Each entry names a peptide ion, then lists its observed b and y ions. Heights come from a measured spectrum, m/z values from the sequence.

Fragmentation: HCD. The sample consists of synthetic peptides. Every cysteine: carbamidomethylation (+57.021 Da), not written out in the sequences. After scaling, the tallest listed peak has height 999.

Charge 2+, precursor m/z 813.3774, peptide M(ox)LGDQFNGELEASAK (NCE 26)
BEGIN PEAKS
1. 147.113 ; intensité 130 y(1)
2. 218.150 ; intensité 190 y(2)
3. 261.127 ; intensité 839 b(2)
4. 305.182 ; intensité 420 y(3)
5. 318.148 ; intensité 230 b(3)
6. 376.219 ; intensité 509 y(4)
7. 433.175 ; intensité 450 b(4)
8. 505.262 ; intensité 320 y(5)
9. 561.234 ; intensité 380 b(5)
10. 597.293 ; intensité 20 y(11)++
11. 618.346 ; intensité 350 y(6)
12. 683.318 ; intensité 90 y(13)++
13. 708.302 ; intensité 240 b(6)
14. 739.860 ; intensité 130 y(14)++
15. 747.388 ; intensité 120 y(7)
16. 804.410 ; intensité 999 y(8)
17. 822.345 ; intensité 120 b(7)
18. 918.453 ; intensité 959 y(9)
19. 1008.409 ; intensité 40 b(9)
20. 1065.521 ; intensité 989 y(10)
21. 1121.493 ; intensité 60 b(10)
22. 1193.580 ; intensité 410 y(11)
23. 1250.536 ; intensité 40 b(11)
24. 1308.607 ; intensité 250 y(12)
25. 1321.573 ; intensité 70 b(12)
26. 1365.628 ; intensité 949 y(13)
27. 1478.712 ; intensité 30 y(14)
END PEAKS

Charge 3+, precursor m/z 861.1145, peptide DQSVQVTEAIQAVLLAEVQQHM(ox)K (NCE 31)
BEGIN PEAKS
1. 147.113 ; intensité 62 y(1)
2. 244.093 ; intensité 999 b(2)
3. 294.148 ; intensité 187 y(2)
4. 331.125 ; intensité 475 b(3)
5. 430.193 ; intensité 50 b(4)
6. 431.207 ; intensité 175 y(3)
7. 558.252 ; intensité 75 b(5)
8. 559.266 ; intensité 75 y(4)
9. 657.320 ; intensité 62 b(6)
10. 687.324 ; intensité 137 y(5)
11. 786.393 ; intensité 212 y(6)
12. 812.448 ; intensité 175 y(14)++
13. 847.967 ; intensité 62 y(15)++
14. 912.488 ; intensité 112 y(16)++
15. 915.435 ; intensité 312 y(7)
16. 963.012 ; intensité 412 y(17)++
17. 986.472 ; intensité 649 y(8)
18. 1012.546 ; intensité 250 y(18)++
19. 1076.575 ; intensité 262 y(19)++
20. 1099.556 ; intensité 562 y(9)
21. 1212.641 ; intensité 500 y(10)
22. 1311.709 ; intensité 300 y(11)
23. 1382.746 ; intensité 237 y(12)
24. 1510.805 ; intensité 200 y(13)
END PEAKS

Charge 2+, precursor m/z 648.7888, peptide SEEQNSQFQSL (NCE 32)
BEGIN PEAKS
1. 132.102 ; intensité 480 y(1)
2. 217.082 ; intensité 529 b(2)
3. 219.134 ; intensité 999 y(2)
4. 346.124 ; intensité 220 b(3)
5. 347.193 ; intensité 100 y(3)
6. 474.183 ; intensité 190 b(4)
7. 494.261 ; intensité 60 y(4)
8. 588.226 ; intensité 250 b(5)
9. 675.258 ; intensité 210 b(6)
10. 803.317 ; intensité 200 b(7)
11. 950.385 ; intensité 190 b(8)
END PEAKS

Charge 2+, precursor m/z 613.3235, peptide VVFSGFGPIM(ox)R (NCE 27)
BEGIN PEAKS
1. 175.119 ; intensité 40 y(1)
2. 199.144 ; intensité 809 b(2)
3. 295.160 ; intensité 10 y(5)++
4. 322.154 ; intensité 50 y(2)
5. 346.213 ; intensité 150 b(3)
6. 368.694 ; intensité 20 y(6)++
7. 397.205 ; intensité 60 y(7)++
8. 433.245 ; intensité 60 b(4)
9. 440.721 ; intensité 50 y(8)++
10. 490.266 ; intensité 60 b(5)
11. 514.255 ; intensité 390 y(9)++
12. 532.291 ; intensité 240 y(4)
13. 563.789 ; intensité 30 y(10)++
14. 589.313 ; intensité 639 y(5)
15. 637.334 ; intensité 40 b(6)
16. 694.356 ; intensité 20 b(7)
17. 736.381 ; intensité 270 y(6)
18. 793.403 ; intensité 569 y(7)
19. 880.435 ; intensité 719 y(8)
20. 1027.503 ; intensité 999 y(9)
21. 1126.571 ; intensité 40 y(10)
END PEAKS

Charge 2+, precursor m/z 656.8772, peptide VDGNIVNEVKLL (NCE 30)
BEGIN PEAKS
1. 132.102 ; intensité 115 y(1)
2. 215.103 ; intensité 551 b(2)
3. 245.186 ; intensité 461 y(2)
4. 272.124 ; intensité 192 b(3)
5. 373.281 ; intensité 884 y(3)
6. 386.167 ; intensité 628 b(4)
7. 472.349 ; intensité 243 y(4)
8. 499.251 ; intensité 525 b(5)
9. 598.320 ; intensité 115 b(6)
10. 601.392 ; intensité 102 y(5)
11. 712.362 ; intensité 64 b(7)
12. 715.435 ; intensité 577 y(6)
13. 814.503 ; intensité 999 y(7)
14. 841.405 ; intensité 179 b(8)
15. 927.587 ; intensité 230 y(8)
16. 940.473 ; intensité 192 b(9)
17. 1041.630 ; intensité 64 y(9)
18. 1068.568 ; intensité 64 b(10)
19. 1098.652 ; intensité 333 y(10)
20. 1181.652 ; intensité 51 b(11)
21. 1213.679 ; intensité 230 y(11)
END PEAKS

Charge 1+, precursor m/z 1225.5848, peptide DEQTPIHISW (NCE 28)
BEGIN PEAKS
1. 373.135 ; intensité 30 b(3)
2. 474.183 ; intensité 130 b(4)
3. 542.272 ; intensité 440 y(4)
4. 571.236 ; intensité 30 b(5)
5. 684.320 ; intensité 60 b(6)
6. 752.409 ; intensité 500 y(6)
7. 821.379 ; intensité 919 b(7)
8. 853.457 ; intensité 80 y(7)
9. 934.463 ; intensité 999 b(8)
10. 981.515 ; intensité 40 y(8)
11. 1021.495 ; intensité 330 b(9)
12. 1110.558 ; intensité 80 y(9)
END PEAKS